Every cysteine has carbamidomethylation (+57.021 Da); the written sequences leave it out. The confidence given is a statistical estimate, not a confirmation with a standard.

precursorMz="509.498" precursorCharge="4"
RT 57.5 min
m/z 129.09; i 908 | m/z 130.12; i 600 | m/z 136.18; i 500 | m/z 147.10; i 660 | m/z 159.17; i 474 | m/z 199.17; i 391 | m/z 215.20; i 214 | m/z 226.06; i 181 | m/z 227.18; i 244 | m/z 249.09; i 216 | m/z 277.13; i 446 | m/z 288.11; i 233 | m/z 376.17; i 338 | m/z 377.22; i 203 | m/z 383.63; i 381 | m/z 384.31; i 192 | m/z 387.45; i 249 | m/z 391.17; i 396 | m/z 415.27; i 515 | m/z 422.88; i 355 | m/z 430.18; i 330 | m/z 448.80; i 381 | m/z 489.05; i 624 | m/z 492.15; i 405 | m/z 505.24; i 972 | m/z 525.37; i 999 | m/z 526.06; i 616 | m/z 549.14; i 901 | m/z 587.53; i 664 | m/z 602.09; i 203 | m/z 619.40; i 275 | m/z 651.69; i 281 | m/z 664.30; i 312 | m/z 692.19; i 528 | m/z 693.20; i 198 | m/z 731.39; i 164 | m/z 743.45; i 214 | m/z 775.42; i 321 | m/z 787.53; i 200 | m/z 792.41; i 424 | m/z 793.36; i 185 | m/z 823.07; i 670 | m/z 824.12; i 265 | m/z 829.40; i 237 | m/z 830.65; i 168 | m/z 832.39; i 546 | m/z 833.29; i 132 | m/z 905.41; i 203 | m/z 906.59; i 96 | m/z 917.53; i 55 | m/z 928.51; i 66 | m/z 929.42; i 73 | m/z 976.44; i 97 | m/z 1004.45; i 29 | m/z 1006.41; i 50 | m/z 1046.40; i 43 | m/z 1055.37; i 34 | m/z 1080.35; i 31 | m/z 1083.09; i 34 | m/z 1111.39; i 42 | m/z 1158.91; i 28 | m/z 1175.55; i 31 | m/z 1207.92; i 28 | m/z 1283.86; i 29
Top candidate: [Delta:H(2)C(2)]-HLVENNKDMVHDDAPFK (0.75); or another sequence or form (0.25)
Explained peaks:
ion	m/z
y(1)	147.10
y(3)	391.17
y(6)	692.19
y(7)	829.40
y(7) 2+	415.27
y(8)	928.51
y(11) 2+	651.69
b(2)	277.13
b(3)	376.17
b(5)	619.40
b(8)	976.44
b(8) 2+	489.05
b(11) 3+	448.80
b(13) 2+	787.53
b(13) 3+	525.37
b(14) 2+	823.07
b(14) 3+	549.14
y(1)-H2O	129.09
a(1)	136.18
a(2)	249.09
y(6) M+1	693.20

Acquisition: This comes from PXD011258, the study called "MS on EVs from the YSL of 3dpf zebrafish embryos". Sample origin: Danio rerio. Experimental condition: material: extracellular vesicles. Proteins were digested with trypsin. The spectra come from LTQ Orbitrap, and fragmentation was by HCD. Fragments were measured at unit resolution, so match them within 0.5 m/z.